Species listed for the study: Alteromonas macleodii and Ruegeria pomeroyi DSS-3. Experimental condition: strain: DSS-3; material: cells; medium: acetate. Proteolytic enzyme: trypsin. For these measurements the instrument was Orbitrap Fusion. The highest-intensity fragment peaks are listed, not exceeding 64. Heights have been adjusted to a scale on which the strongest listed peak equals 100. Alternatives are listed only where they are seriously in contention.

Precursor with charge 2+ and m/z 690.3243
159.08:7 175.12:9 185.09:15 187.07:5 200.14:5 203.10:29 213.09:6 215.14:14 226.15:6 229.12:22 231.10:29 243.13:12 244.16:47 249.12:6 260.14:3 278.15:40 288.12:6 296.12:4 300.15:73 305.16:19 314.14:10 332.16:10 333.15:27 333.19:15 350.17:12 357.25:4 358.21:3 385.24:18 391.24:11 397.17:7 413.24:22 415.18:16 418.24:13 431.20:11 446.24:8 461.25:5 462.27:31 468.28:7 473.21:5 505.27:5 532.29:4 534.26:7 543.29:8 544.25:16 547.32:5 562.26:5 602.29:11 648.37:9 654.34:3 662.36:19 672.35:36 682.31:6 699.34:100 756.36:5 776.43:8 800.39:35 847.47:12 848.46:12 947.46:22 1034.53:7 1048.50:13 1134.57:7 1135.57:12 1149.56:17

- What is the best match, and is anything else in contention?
  1. TETTFTPGPDSAR | 0.99

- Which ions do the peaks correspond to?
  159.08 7 n/a
175.12 9 y1
185.09 15 n/a
187.07 5 n/a
200.14 5 n/a
203.10 29 a2
213.09 6 b2-H2O
215.14 14 n/a
226.15 6 n/a
229.12 22 n/a
231.10 29 b2
243.13 12 n/a
244.16 47 n/a
249.12 6 n/a
260.14 3 n/a
278.15 40 n/a
288.12 6 n/a
296.12 4 n/a
300.15 73 n/a
305.16 19 n/a
314.14 10 b3-H2O
332.16 10 n/a
333.15 27 n/a
333.19 15 y3
350.17 12 y7²⁺
357.25 4 n/a
358.21 3 n/a
385.24 18 n/a
391.24 11 n/a
397.17 7 n/a
413.24 22 n/a
415.18 16 b4-H2O
418.24 13 n/a
431.20 11 n/a
446.24 8 n/a
461.25 5 n/a
462.27 31 n/a
468.28 7 n/a
473.21 5 n/a
505.27 5 n/a
532.29 4 n/a
534.26 7 n/a
543.29 8 n/a
544.25 16 n/a
547.32 5 n/a
562.26 5 n/a
602.29 11 y6
648.37 9 n/a
654.34 3 n/a
662.36 19 n/a
672.35 36 n/a
682.31 6 y7-NH3
699.34 100 y7
756.36 5 n/a
776.43 8 n/a
800.39 35 y8
847.47 12 n/a
848.46 12 n/a
947.46 22 y9
1034.53 7 n/a
1048.50 13 y10
1134.57 7 n/a
1135.57 12 n/a
1149.56 17 y11
Likely interfering peptide: LETGEAQTGLTTR, charge 2, m/z 688.85; its peaks: b2 243.13, y5 547.32, y6 648.37, y7 776.43, y8 847.47, y11 1134.57